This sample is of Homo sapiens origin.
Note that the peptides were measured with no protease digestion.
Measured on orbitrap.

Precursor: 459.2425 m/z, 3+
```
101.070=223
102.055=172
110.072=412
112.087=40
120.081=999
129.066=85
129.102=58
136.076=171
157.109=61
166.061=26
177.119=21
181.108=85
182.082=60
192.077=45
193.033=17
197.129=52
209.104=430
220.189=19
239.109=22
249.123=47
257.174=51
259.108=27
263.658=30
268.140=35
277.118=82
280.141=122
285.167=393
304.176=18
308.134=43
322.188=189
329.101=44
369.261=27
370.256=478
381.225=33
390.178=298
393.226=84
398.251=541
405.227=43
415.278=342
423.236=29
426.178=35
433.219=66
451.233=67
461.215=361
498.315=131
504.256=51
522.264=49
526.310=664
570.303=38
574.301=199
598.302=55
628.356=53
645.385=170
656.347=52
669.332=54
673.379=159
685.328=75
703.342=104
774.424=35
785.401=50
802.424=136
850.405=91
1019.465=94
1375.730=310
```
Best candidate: RQIQFEIAHAY
Match probability: 99%
Chemical formula: C63H94N18O17
Error: +0.9 ppm
Explained intensity: 81%
Bond coverage: 8 of 10
From protein: KIF-binding protein (KIFBP, Q96EK5)
Observed mass: 1374.706 Da
Annotated peaks:
182.082  y1
390.178  y3
461.215  y4
574.301  y5
703.342  y6
850.405  y7
285.167  b2
398.251  b3
526.310  b4
263.658  b4++
673.379  b5
802.424  b6
685.328  y6-H2O
268.140  b2-NH3
381.225  b3-NH3
656.347  b5-NH3
785.401  b6-NH3
257.174  a2
370.256  a3
498.315  a4
645.385  a5
774.424  a6
181.108  int AH-CO
209.104  int AH
249.123  int FE-CO
259.108  int FE-H2O
277.118  int FE
280.141  int AHA
322.188  int IAH
393.226  int IAHA
451.233  int EIAH
101.070  Q immonium
102.055  E immonium
110.072  H immonium
112.087  R-NH3 immonium
120.081  F immonium
136.076  Y immonium